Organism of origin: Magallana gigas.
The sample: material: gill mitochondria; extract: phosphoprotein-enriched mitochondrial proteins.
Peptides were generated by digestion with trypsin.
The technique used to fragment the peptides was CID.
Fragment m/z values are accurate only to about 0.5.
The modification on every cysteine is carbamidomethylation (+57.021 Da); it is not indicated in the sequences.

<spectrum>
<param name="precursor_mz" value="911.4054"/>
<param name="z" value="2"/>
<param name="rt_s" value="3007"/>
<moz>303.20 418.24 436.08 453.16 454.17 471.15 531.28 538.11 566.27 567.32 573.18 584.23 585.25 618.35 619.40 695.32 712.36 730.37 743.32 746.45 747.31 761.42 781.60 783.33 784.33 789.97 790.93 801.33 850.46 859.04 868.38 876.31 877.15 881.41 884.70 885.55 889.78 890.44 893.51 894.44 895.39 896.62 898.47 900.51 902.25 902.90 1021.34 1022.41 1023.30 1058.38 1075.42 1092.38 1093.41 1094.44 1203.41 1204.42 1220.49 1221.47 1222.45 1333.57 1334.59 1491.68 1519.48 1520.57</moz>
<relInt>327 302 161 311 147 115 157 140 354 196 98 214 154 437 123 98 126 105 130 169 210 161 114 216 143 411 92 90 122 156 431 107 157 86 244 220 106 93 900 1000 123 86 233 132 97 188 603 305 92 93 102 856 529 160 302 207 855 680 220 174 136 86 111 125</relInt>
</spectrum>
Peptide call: ENSGTIQANCESLDQR - almost certain, 99%
Matched intensity: 52%
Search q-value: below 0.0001
Peak identities: 303.20 = y2 | 418.24 = y3 | 471.15 = b5-H2O | 531.28 = y4 | 584.23 = b6-H2O | 618.35 = y5 | 619.40 = y5 13C | 712.36 = b7-H2O | 730.37 = b7 | 746.45 = y13^2 | 747.31 = y6 | 783.33 = b8-H2O | 789.97 = y14^2 | 801.33 = b8 | 898.47 = b9-NH3 | 902.25 = precursor-H2O^2 | 1021.34 = y8 | 1022.41 = y8 13C | 1058.38 = b10-NH3 | 1075.42 = b10 | 1092.38 = y9 | 1093.41 = y9 13C | 1220.49 = y10 | 1221.47 = y10 13C | 1333.57 = y11 | 1334.59 = y11 13C | 1491.68 = y13 | 1519.48 = b14 | 1520.57 = b14 13C